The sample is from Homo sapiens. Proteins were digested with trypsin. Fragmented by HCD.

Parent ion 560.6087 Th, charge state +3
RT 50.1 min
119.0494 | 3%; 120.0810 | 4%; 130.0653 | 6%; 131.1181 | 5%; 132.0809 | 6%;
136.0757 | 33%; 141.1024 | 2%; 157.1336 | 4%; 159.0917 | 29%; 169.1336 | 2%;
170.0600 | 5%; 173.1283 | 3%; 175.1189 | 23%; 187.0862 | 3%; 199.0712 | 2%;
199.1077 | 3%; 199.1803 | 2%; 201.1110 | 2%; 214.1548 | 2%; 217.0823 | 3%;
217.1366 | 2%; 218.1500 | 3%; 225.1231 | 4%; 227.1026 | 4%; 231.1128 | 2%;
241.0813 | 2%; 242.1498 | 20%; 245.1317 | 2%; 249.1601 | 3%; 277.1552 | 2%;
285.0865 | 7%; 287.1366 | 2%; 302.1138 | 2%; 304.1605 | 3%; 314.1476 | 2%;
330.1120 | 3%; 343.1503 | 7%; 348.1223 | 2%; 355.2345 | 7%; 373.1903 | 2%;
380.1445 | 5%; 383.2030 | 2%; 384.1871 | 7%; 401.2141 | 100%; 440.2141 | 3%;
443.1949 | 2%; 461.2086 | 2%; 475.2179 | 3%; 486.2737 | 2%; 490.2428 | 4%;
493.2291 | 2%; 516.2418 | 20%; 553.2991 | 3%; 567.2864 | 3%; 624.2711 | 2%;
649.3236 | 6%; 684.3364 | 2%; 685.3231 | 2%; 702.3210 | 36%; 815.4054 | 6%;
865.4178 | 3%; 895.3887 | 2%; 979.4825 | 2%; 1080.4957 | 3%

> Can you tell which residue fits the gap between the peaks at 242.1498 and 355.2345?
Taking the difference yields 113.0847, in agreement with leucine or isoleucine (L/I), residue mass 113.0841.

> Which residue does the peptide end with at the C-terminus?
Arginine [R].

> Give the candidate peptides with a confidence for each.
1) LQIMSEYLWDPER (prob. 99%)

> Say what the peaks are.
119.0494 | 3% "none"; 120.0810 | 4% "none"; 130.0653 | 6% "none"; 131.1181 | 5% "none"; 132.0809 | 6% "none";
136.0757 | 33% "Imm-Y"; 141.1024 | 2% "none"; 157.1336 | 4% "none"; 159.0917 | 29% "Imm-W"; 169.1336 | 2% "none";
170.0600 | 5% "none"; 173.1283 | 3% "none"; 175.1189 | 23% "y(1)"; 187.0862 | 3% "none"; 199.0712 | 2% "internal SE-H2O";
199.1077 | 3% "internal PE-CO"; 199.1803 | 2% "none"; 201.1110 | 2% "y(3)^2"; 214.1548 | 2% "a(2)"; 217.0823 | 3% "internal SE";
217.1366 | 2% "internal IM-CO"; 218.1500 | 3% "none"; 225.1231 | 4% "b(2)-NH3"; 227.1026 | 4% "internal PE"; 231.1128 | 2% "none";
241.0813 | 2% "none"; 242.1498 | 20% "b(2)"; 245.1317 | 2% "internal IM"; 249.1601 | 3% "internal YL-CO"; 277.1552 | 2% "internal YL";
285.0865 | 7% "none"; 287.1366 | 2% "y(2)-NH3"; 302.1138 | 2% "internal WD"; 304.1605 | 3% "y(2)"; 314.1476 | 2% "none";
330.1120 | 3% "internal MSE-H2O"; 343.1503 | 7% "y(5)-NH3^2"; 348.1223 | 2% "internal MSE"; 355.2345 | 7% "b(3)"; 373.1903 | 2% "internal QIM";
380.1445 | 5% "internal SEY"; 383.2030 | 2% "y(3)-H2O"; 384.1871 | 7% "y(3)-NH3"; 401.2141 | 100% "y(3)"; 440.2141 | 3% "none";
443.1949 | 2% "none"; 461.2086 | 2% "internal IMSE"; 475.2179 | 3% "none"; 486.2737 | 2% "b(4)"; 490.2428 | 4% "none";
493.2291 | 2% "internal SEYL"; 516.2418 | 20% "y(4)"; 553.2991 | 3% "none"; 567.2864 | 3% "none"; 624.2711 | 2% "none";
649.3236 | 6% "none"; 684.3364 | 2% "b(6)-H2O"; 685.3231 | 2% "b(6)-NH3"; 702.3210 | 36% "y(5)"; 815.4054 | 6% "y(6)";
865.4178 | 3% "b(7)"; 895.3887 | 2% "none"; 979.4825 | 2% "none"; 1080.4957 | 3% "none"

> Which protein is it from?
Protein ATP1B4 (ATP1B4, Q9UN42), residues 86 to 98.